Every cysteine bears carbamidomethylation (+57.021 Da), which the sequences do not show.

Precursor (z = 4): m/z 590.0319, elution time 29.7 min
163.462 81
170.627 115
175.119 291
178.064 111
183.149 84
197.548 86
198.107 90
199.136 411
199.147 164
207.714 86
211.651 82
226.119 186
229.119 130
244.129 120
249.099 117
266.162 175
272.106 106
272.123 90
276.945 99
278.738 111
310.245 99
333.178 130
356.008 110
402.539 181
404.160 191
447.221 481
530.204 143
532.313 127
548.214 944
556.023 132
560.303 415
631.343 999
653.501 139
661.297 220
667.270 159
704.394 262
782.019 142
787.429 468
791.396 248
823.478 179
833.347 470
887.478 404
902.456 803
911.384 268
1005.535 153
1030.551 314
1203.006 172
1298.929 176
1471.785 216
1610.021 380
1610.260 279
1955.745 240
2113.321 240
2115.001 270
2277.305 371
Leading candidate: CKDSGLDGVEEHKDGVALNGEK [0.99]
Modifications: only the fixed ones
Calculated monoisotopic mass: 2356.0965 Da
Precursor mass error: +0.8 ppm
Neutral mass: 2356.098 Da
Ions assigned:
163.462 81 n/a
170.627 115 n/a
175.119 291 n/a
178.064 111 n/a
183.149 84 n/a
197.548 86 n/a
198.107 90 n/a
199.136 411 n/a
199.147 164 n/a
207.714 86 n/a
211.651 82 n/a
226.119 186 n/a
229.119 130 LD internal
244.129 120 KD internal
249.099 117 n/a
266.162 175 HK internal
272.106 106 b2-NH3
272.123 90 DGV internal
276.945 99 n/a
278.738 111 n/a
310.245 99 n/a
333.178 130 y3
356.008 110 n/a
402.539 181 n/a
404.160 191 b3
447.221 481 y4
530.204 143 b5-H2O
532.313 127 n/a
548.214 944 b5
556.023 132 n/a
560.303 415 y5
631.343 999 y6
653.501 139 n/a
661.297 220 b6
667.270 159 n/a
704.394 262 n/a
782.019 142 n/a
787.429 468 y8
791.396 248 y15²⁺
823.478 179 n/a
833.347 470 b8
887.478 404 n/a
902.456 803 y9
911.384 268 n/a
1005.535 153 n/a
1030.551 314 y10
1203.006 172 n/a
1298.929 176 n/a
1471.785 216 n/a
1610.021 380 n/a
1610.260 279 n/a
1955.745 240 n/a
2113.321 240 n/a
2115.001 270 n/a
2277.305 371 n/a

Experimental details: The sample material stems from Schistosoma mansoni. Digestion enzyme: trypsin.